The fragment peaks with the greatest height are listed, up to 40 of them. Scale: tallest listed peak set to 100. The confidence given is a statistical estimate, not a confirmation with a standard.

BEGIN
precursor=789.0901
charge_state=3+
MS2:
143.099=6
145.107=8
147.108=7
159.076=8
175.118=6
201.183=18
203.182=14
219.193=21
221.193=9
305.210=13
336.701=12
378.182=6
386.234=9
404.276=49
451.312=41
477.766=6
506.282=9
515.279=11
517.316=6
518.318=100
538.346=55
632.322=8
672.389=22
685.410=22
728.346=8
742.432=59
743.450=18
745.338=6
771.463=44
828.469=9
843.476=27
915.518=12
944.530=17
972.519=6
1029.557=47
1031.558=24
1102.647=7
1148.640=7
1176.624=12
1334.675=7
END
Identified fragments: {"y1": 451.31, "y2": 538.35, "y3": 685.41, "y4": 742.43, "y5": 843.48, "y6": 944.53, "y7": 1031.56, "b1": 404.28, "b2": 518.32, "b4": 672.39, "b5": 771.46, "b6": 828.47, "b7": 915.52, "b8": 972.52, "b9": 1029.56, "b10": 1176.62, "b12": 1334.68, "internal SA": 159.08, "cleaved tag": 305.21}
Candidate: (itraq8)-VNPGVGSGGFSASTTGFSK(itraq8), confident
Molecular formula: C90[13C]14H165N27[15N]2O33 | Monoisotopic mass: 2364.2535 Da | Intensity explained: 74% | Neutral mass: 2364.248 Da

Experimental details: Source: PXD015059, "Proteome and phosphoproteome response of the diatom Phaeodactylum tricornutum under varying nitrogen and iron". The biological source of the sample is Phaeodactylum tricornutum. Conditions of this sample: material: cells; fraction: fraction 4. Which instrument? LTQ Orbitrap Velos.